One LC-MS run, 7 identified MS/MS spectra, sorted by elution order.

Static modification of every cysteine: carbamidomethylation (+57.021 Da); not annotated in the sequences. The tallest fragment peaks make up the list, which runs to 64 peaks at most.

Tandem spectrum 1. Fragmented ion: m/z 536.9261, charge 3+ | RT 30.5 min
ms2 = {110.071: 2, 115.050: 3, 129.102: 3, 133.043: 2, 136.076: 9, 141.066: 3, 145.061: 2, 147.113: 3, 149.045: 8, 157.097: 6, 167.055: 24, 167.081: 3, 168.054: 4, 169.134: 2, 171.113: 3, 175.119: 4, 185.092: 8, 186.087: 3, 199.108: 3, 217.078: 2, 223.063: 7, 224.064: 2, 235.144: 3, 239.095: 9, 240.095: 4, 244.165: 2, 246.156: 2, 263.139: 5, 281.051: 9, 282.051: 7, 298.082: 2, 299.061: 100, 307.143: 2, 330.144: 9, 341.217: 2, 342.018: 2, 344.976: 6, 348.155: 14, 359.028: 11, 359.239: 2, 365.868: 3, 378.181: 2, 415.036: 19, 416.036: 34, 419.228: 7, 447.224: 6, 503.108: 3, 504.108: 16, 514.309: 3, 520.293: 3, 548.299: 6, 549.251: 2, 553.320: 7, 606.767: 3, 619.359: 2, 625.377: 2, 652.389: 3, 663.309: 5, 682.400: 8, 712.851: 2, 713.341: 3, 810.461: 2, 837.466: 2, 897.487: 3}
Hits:
  SPVLDCHTAHIACK	fairly confident
Monoisotopic mass: 1607.7548 Da
Bond coverage: 7 of 13
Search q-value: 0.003
Specificity: one end was not made by the enzyme
Stretches of unproven order: S1-P2, C6-I11
Identified fragments: 110.071 = imm H | 129.102 = y1-H2O | 133.043 = imm C(cam) | 147.113 = y1 | 157.097 = a2 | 167.081 = b2-H2O | 185.092 = b2 | 307.143 = y2 | 378.181 = y3 | 549.251 = y9++ | 606.767 = y10++ | 663.309 = y11++

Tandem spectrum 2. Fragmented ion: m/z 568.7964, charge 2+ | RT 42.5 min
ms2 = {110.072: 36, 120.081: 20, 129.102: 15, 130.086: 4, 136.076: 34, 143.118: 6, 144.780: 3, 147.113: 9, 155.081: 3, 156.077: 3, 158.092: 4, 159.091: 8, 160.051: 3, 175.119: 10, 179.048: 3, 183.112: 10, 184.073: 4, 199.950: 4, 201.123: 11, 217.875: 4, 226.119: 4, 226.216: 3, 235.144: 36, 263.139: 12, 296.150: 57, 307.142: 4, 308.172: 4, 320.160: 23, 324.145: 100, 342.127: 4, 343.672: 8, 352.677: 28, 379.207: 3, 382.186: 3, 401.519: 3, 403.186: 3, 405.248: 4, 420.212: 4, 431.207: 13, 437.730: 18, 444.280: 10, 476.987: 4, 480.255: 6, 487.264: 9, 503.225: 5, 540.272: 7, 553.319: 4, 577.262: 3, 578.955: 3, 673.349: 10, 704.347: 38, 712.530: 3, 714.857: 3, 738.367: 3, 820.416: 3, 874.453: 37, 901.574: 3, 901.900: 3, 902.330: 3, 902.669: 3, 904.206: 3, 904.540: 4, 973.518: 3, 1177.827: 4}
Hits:
  YVGIHSTGFR	confident
Monoisotopic mass: 1135.5774 Da
Bond coverage: 7 of 9
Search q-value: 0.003
Source protein: ATP-dependent RNA helicase SUB2 (A0A0F7SJF6)
Specificity: one end was not made by the enzyme
Stretches of unproven order: H5-S6, G8-F9
Identified fragments: 110.072 = imm H | 120.081 = imm F | 136.076 = imm Y | 158.092 = y1-NH3 | 175.119 = y1 | 235.144 = a2 | 263.139 = b2 | 308.172 = internal GIH | 320.160 = b3 | 343.672 = y6-H2O++ | 352.677 = y6++ | 379.207 = y3 | 437.730 = y8++ | 480.255 = y4 | 487.264 = y9++ | 704.347 = y6 | 874.453 = y8 | 973.518 = y9

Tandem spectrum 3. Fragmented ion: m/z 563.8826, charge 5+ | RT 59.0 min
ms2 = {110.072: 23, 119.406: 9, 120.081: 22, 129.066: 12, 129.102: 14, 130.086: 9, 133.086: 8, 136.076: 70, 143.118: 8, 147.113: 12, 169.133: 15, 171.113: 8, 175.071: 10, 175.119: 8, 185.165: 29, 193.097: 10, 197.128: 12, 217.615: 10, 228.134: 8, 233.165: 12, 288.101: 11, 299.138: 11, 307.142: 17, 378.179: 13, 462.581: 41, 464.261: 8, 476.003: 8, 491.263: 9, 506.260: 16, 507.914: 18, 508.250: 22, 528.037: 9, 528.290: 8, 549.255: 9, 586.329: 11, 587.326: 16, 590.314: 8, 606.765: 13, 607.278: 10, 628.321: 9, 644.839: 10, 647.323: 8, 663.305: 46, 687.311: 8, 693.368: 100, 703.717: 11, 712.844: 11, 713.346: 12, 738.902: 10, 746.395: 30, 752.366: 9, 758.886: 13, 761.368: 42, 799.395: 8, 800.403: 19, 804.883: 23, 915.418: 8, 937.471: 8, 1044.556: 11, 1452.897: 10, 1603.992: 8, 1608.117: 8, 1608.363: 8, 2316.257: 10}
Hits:
  VLNHPGQIGAGYSPVLDCHTAHIACK	confident
Monoisotopic mass: 2814.3694 Da
Bond coverage: 17 of 25
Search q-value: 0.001
Specificity: one end was not made by the enzyme
Stretches of unproven order: V1-H4, G6-Q7, I8-G11, T20-A21
Identified fragments: 110.072 = imm H | 129.066 = internal GA | 129.102 = y1-H2O | 130.086 = y1-NH3 | 136.076 = imm Y | 143.118 = internal IG-CO | 147.113 = y1 | 169.133 = internal PV-CO | 171.113 = internal IG | 185.165 = a2 | 197.128 = internal PV | 228.134 = internal LN | 307.142 = y2 | 378.179 = y3 | 464.261 = b4 | 491.263 = y4 | 507.914 = y13+++ | 508.250 = y13+++ 13C | 549.255 = y9++ | 606.765 = y10++ | 628.321 = y5 | 663.305 = y11++ | 712.844 = y12++ | 713.346 = y12++ 13C | 746.395 = b7 | 752.366 = y21+++ | 761.368 = y13++ | 800.403 = y7 | 804.883 = y14++ | 937.471 = y8 | 1044.556 = b11

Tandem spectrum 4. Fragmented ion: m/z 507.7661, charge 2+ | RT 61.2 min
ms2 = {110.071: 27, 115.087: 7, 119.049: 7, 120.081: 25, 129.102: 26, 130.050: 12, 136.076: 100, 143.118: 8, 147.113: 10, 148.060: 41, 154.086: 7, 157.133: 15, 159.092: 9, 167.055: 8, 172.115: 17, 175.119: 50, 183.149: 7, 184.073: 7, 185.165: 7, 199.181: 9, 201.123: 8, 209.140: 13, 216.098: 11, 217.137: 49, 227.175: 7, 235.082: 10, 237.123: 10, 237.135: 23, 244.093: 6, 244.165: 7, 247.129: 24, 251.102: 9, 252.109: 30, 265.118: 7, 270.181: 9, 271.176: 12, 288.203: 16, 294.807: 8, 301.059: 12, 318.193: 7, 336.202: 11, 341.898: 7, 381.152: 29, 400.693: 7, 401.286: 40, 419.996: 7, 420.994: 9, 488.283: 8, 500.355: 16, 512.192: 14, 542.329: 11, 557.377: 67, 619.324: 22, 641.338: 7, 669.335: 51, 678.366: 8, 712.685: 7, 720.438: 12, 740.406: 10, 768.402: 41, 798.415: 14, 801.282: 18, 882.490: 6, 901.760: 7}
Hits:
  HVVFGEVVE	confident
Monoisotopic mass: 1013.5182 Da
Bond coverage: 5 of 8
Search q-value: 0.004
Source protein: Peptidyl-prolyl cis-trans isomerase (A0A0F7SEU3)
Specificity: one end was not made by the enzyme
Stretches of unproven order: H1-V2, F4-E6
Identified fragments: 110.071 = imm H | 120.081 = imm F | 130.050 = y1-H2O | 148.060 = y1 | 209.140 = a2 | 237.135 = b2 | 247.129 = y2 | 318.193 = b3-H2O | 336.202 = b3 | 641.338 = a6 | 669.335 = b6 | 740.406 = a7 | 768.402 = b7

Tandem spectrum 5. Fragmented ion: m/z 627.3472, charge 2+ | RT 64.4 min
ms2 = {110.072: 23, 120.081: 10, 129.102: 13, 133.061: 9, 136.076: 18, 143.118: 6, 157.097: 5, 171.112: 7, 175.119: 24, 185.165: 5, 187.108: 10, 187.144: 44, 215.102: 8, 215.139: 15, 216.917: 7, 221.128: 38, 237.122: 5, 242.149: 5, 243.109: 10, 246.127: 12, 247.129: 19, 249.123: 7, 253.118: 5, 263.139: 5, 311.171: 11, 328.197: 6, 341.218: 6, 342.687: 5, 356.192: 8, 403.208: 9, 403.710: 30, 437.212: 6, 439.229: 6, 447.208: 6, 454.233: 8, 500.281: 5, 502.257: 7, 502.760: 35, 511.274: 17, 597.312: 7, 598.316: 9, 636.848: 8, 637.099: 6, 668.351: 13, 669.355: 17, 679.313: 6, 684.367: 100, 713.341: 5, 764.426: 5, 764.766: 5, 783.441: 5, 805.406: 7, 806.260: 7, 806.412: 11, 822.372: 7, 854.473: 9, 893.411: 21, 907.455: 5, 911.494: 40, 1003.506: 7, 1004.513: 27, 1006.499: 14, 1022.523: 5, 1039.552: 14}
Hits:
  TLQGGIPSPLDR	confident
Monoisotopic mass: 1252.6776 Da
Bond coverage: 6 of 11
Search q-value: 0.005
Source protein: ATP-dependent 6-phosphofructokinase (A0A0F7SET5)
Specificity: one end was not made by the enzyme
Stretches of unproven order: T1-L2, G5-I6, P7-S8, P9-D11
Identified fragments: 175.119 = y1 | 187.144 = a2 | 215.139 = b2 | 243.109 = internal QGG | 342.687 = y6++ | 356.192 = internal LQGG | 439.229 = b5-H2O | 500.281 = y4 | 511.274 = y10-H2O++ | 684.367 = y6 | 854.473 = y8 | 911.494 = y9 | 1022.523 = y10-NH3 | 1039.552 = y10

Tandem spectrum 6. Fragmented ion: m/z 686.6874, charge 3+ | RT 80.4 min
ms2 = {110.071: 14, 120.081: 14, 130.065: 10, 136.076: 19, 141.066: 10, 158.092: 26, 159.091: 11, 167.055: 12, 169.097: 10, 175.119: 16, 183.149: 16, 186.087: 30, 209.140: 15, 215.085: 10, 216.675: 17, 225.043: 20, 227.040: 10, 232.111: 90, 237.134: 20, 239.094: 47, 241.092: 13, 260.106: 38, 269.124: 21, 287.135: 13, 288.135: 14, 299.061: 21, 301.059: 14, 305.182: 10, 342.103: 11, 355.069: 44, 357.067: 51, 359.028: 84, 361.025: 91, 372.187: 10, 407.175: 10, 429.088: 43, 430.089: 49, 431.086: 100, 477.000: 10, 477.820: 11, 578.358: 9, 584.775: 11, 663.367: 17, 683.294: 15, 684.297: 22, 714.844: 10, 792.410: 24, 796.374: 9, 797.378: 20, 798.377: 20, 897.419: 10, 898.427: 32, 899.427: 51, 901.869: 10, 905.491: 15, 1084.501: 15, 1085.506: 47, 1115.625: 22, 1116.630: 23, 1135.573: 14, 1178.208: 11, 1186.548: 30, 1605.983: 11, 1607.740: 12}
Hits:
  CVFYEK[GG]PLLESGTLGTK at M+2	fairly confident
Monoisotopic mass: 2055.0347 Da
Bond coverage: 7 of 16
Source protein: Ubiquitin-activating enzyme E1 1 (A0A0F7SY68)
Stretches of unproven order: C1-V2, Y4-K6, P7-L8, S11-L14, G15-K17
Identified fragments: 120.081 = imm F | 136.076 = imm Y | 232.111 = a2 | 260.106 = b2 | 305.182 = y3 | 407.175 = b3 | 663.367 = y7 | 792.410 = y8 | 905.491 = y9 | 1115.625 = y11 | 1116.630 = y11 13C

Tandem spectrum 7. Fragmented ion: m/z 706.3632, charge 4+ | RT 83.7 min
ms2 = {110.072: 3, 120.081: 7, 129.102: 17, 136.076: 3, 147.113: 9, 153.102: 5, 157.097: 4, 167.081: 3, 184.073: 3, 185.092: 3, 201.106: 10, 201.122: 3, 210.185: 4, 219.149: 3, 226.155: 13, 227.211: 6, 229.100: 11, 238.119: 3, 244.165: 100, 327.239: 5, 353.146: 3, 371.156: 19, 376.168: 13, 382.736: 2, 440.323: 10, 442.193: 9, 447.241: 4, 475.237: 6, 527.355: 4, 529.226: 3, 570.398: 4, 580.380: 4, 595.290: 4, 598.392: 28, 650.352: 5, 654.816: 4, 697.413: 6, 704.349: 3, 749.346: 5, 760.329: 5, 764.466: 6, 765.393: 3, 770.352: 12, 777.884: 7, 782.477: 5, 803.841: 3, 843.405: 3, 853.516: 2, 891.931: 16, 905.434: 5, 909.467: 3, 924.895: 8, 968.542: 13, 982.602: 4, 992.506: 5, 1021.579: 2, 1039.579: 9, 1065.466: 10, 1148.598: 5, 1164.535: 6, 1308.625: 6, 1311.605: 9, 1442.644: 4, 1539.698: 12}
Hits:
  KVVISAPSADAPMFVCGVNLDKYDPK at M+1	confident
Monoisotopic mass: 2820.4190 Da
Bond coverage: 17 of 25
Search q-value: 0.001
Stretches of unproven order: K1-V3, P7-S8, G17-V18, N19-D21, K22-D24
Identified fragments: 120.081 = imm F | 129.102 = y1-H2O | 136.076 = imm Y | 147.113 = y1 | 157.097 = internal GV | 167.081 = internal PS-H2O | 185.092 = internal PS | 201.106 = internal PM-CO | 201.122 = internal IS | 226.155 = y2-H2O | 229.100 = internal PM | 244.165 = y2 | 327.239 = b3 | 371.156 = internal PSAD | 376.168 = internal PMF | 382.736 = b8-H2O++ | 440.323 = b4 | 442.193 = internal PSADA | 475.237 = internal PMFV | 527.355 = b5 | 570.398 = a6 | 580.380 = b6-H2O | 598.392 = b6 | 650.352 = y5 | 654.816 = y11++ | 704.349 = y12++ | 764.466 = b8-H2O | 777.884 = y13++ | 782.477 = b8 | 843.405 = y14++ | 853.516 = b9 | 891.931 = y15++ | 968.542 = b10 | 992.506 = y8 | 1039.579 = b11 | 1148.598 = y10 | 1308.625 = y11

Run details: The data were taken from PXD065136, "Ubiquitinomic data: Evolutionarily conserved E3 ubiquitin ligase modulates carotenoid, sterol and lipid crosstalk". Derived from Phaffia rhodozyma. Sample conditions: strain: CBS 6938; material: cells; time: 12 h culture; extract: K-ε-GG ubiquitin remnant peptide enrichment. The digestion used trypsin. The fragmentation method was HCD, and the measurements were made on Q Exactive HF-X.